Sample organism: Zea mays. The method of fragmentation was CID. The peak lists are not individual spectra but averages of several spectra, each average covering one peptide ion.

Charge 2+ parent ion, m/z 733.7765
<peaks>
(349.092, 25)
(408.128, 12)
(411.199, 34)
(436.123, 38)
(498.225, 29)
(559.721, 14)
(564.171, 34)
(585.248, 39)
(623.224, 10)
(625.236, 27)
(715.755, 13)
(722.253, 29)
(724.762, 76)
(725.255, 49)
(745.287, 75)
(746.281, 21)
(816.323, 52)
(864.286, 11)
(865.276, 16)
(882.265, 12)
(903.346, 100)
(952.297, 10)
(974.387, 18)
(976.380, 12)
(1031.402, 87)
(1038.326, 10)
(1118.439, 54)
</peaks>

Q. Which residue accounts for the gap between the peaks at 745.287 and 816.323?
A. It works out to 71.036, which fits alanine (A) (residue mass 71.037).

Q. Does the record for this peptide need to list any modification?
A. Yes; carbamidomethylation on C1 and carbamidomethylation on C9.

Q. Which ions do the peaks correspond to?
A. 349.092: b_3, 408.128: a_4, 411.199: y_4, 436.123: b_4, 498.225: y_5, 559.721: y_12++, 564.171: b_6, 585.248: y_6, 625.236: y_13++, 722.253: b_8, 724.762: p-H2O++, 725.255: p-NH3++, 745.287: y_7, 746.281: y_7 isotope, 816.323: y_8, 864.286: b_9-H2O, 882.265: b_9, 903.346: y_9, 974.387: y_10, 1031.402: y_11, 1038.326: b_11-H2O, 1118.439: y_12

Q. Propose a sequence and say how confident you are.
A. C[+57.0215]GMSGASAC[+57.0215]SSPASH
Reliability: 99%

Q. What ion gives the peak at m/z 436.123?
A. The signal at m/z 436.123 corresponds to b_4, namely the first 4 residues (CGMS), charge 1+.